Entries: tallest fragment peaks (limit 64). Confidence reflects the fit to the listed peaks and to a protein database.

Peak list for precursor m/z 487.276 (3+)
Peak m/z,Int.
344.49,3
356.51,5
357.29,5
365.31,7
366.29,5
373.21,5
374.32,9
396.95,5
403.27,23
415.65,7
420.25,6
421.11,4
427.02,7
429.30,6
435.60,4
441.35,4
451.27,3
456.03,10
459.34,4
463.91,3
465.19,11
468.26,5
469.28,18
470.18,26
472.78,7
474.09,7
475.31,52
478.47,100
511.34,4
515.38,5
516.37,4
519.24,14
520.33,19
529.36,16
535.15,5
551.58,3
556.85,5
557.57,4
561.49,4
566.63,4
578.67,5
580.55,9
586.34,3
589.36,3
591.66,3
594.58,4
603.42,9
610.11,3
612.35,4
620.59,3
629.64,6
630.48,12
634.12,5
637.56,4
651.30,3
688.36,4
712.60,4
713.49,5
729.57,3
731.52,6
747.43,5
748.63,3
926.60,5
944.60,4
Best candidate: TGTIGTVVQSLVER [99%]
Molecular formula: C62H110N18O22
Calculated monoisotopic mass: 1458.8042 Da
Matched intensity: 20%
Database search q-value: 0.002
Observed mass: 1458.806 Da
Termini: one end was not made by the enzyme
Interpreted peaks:
403.27	y3
520.33	b11-H2O 2+
529.36	b11 2+
630.48	b7
465.19	y8 2+
603.42	y5
731.52	y6
373.21	b4
944.60	b10
729.57	b8

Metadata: Recorded for this sample: run type: fraction series; organism: Methanosaeta and Candidatus Velamenicoccus archaeovorus (enrichment culture); material: cells; medium: methanogenic medium with limonene as carbon source; fraction: gel slice 10. The proteins had been digested by trypsin. Data were collected with CID fragmentation on LTQ Orbitrap Velos. Fragments were measured at unit resolution, so match them within 0.5 m/z.